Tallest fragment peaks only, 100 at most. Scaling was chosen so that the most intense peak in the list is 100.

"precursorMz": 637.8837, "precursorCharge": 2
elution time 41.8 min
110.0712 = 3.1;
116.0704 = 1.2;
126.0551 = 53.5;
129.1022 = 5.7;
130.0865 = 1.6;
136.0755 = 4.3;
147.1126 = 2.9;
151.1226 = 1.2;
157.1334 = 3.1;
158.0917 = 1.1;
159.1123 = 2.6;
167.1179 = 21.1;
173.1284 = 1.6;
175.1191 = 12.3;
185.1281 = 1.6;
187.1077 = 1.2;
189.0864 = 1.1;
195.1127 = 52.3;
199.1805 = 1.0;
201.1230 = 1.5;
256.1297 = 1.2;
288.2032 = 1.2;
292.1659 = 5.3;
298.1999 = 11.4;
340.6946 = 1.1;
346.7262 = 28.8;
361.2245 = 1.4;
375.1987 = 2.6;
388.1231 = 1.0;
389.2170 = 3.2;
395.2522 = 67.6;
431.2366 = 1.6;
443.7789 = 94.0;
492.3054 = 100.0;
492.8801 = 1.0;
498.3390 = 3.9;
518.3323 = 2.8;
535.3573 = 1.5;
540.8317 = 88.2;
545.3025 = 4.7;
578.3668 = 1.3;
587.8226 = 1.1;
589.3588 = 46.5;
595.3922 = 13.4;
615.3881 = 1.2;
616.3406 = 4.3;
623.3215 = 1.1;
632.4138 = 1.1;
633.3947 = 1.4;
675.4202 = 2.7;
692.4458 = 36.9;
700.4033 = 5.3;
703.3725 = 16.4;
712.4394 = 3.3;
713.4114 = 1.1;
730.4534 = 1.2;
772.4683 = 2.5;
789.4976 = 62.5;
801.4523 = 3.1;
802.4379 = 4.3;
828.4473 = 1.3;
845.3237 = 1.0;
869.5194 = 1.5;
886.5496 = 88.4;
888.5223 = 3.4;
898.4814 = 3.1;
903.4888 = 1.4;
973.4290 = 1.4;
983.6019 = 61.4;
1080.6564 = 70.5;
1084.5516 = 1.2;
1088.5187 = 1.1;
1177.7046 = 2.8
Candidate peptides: {"PPPPPPPPPLLR": "99%"}
Modifications: none
Chemical formula: C63H99N15O13
Precursor error: -1.4 ppm
From protein: Testis-specific Y-encoded-like protein 2 (TSPYL2, Q9H2G4)
Residues: 25-36
Neutral mass: 1273.753 Da
Identified fragments:
ion	m/z
y1-NH3	158.0917
a2	167.1179
y1	175.1191
b2	195.1127
y2	288.2032
b3	292.1659
y6^2	346.7262
a4	361.2245
b4	389.2170
y7^2	395.2522
y8^2	443.7789
y9^2	492.3054
y4	498.3390
internal-PPPLL	518.3323
y10^2	540.8317
y5-NH3	578.3668
y11^2	589.3588
y5	595.3922
internal-PPPPLL	615.3881
y6-NH3	675.4202
y6	692.4458
y7-NH3	772.4683
y7	789.4976
y8-NH3	869.5194
y8	886.5496
y9	983.6019
y10	1080.6564
y11	1177.7046

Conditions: Sample: Homo sapiens. Peptides were fragmented with HCD.